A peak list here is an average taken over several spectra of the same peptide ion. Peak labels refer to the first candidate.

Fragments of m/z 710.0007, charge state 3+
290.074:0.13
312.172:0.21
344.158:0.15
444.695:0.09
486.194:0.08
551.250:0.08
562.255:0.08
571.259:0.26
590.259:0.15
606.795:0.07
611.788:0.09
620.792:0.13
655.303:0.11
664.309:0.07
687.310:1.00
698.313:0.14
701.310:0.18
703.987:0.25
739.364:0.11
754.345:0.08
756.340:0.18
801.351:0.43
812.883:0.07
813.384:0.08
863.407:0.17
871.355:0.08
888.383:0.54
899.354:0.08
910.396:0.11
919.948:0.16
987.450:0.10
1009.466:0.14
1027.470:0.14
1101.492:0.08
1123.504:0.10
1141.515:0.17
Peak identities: 312.172 (y2 +HR); 590.259 (y4 +YD); 687.310 (y5 +P); 344.158 (y5²⁺); 801.351 (y6 +N); 888.383 (y7 +S); 444.695 (y7²⁺); 987.450 (y8 +V); 1101.492 (y9 +N); 551.250 (y9²⁺); 756.340 (y13²⁺); 812.883 (y14²⁺ +L); 863.407 (y15²⁺ +T); 919.948 (y16²⁺ +I); 290.074 (b2 +EC[Carbamidomethyl]); 754.345 (b6); 1027.470 (b9 +SSV); 1141.515 (b10 +N); 571.259 (b10²⁺); 620.792 (b11²⁺ +V); 664.309 (b12²⁺ +S); 871.355 (y7-NH3); 486.194 (b4-H2O); 910.396 (b8-H2O); 1009.466 (b9-H2O); 1123.504 (b10-H2O); 562.255 (b10-H2O²⁺); 611.788 (b11-H2O²⁺); 655.303 (b12-H2O²⁺); 703.987 (precursor-H2O³⁺); 813.384 (y14²⁺+i)
What it could be:
1. EC[Carbamidomethyl]ITLHSSVNVSNPYDHR 99%
Chemical formula: C89H138N28O31S
Intensity explained: 91%
Bonds covered: 12 of 17

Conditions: The sample analysed here came from Zea mays. Peptides were fragmented with CID.